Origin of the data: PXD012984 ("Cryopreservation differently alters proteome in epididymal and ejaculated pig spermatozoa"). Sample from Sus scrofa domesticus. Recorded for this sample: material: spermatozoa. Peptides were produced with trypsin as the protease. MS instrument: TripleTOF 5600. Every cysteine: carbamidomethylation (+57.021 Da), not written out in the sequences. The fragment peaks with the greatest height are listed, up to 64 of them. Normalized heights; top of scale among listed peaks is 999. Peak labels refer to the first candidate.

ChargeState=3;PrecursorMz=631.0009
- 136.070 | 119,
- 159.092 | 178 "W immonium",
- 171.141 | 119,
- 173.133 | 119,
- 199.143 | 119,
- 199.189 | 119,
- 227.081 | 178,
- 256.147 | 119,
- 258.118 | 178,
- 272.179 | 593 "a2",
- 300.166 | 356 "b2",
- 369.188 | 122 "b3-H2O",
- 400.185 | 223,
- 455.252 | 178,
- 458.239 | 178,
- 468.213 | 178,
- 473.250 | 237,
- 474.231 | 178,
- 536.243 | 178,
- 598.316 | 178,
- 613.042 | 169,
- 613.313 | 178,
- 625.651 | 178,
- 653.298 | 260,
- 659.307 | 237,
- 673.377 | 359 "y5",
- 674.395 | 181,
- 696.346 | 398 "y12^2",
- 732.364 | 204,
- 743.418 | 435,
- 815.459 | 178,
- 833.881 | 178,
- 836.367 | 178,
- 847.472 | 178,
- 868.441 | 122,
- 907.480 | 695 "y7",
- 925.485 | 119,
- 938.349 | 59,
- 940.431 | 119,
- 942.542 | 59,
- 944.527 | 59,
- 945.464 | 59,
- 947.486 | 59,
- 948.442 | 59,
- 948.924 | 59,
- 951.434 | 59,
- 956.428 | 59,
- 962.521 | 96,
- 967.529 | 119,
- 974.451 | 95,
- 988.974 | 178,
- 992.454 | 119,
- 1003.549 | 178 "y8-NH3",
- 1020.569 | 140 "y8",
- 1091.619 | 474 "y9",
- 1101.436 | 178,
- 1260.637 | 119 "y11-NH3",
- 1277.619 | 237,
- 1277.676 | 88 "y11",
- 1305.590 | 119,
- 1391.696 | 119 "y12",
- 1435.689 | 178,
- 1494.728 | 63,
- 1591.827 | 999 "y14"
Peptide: WLSINGEAIYASKPWR
Probability: 0.90
Formula: C89H131N23O23 | Monoisotopic mass: 1889.9788 Da | Share of listed intensity explained: 39% | Cleavages seen: 7 of 15 | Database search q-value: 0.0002